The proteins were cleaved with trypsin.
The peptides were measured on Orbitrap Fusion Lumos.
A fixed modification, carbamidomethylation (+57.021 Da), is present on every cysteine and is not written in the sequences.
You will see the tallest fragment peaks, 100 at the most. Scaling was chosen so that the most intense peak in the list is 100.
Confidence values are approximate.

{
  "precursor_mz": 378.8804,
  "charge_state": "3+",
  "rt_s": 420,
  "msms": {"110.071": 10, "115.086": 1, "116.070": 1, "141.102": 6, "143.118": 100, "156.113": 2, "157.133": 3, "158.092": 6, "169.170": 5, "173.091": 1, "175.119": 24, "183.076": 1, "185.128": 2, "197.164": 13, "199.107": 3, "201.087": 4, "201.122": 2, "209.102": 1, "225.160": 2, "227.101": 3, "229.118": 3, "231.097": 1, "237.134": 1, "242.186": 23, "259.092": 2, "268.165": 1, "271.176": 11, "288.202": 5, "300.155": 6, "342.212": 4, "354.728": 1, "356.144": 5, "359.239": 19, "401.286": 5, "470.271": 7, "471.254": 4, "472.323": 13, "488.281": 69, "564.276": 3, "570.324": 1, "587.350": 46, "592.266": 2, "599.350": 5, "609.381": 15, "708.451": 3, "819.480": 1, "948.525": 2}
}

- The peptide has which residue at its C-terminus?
  R (arginine).

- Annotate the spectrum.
  175.12 y1 +R, 288.20 y2 +L, 401.29 y3 +L, 472.32 y4 +A, 609.38 y5 +H, 708.45 y6 +V, 354.73 y6++, 158.09 y1-NH3, 271.18 y2-NH3, 819.48 y7-H2O, 948.53 y8-H2O, 141.10 a2, 356.14 internal-PEE, 592.27 internal-PEEVH, 110.07 immonium H

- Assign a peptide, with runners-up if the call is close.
  APEEVHALLR, 99%

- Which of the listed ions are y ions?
  y1, y2, y3, y4, y5 and y6.

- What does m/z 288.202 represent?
  The ion observed at m/z 288.202 is y2. It represents the last 2 residues (LR), charge 1+.

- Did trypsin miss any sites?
  No site was missed.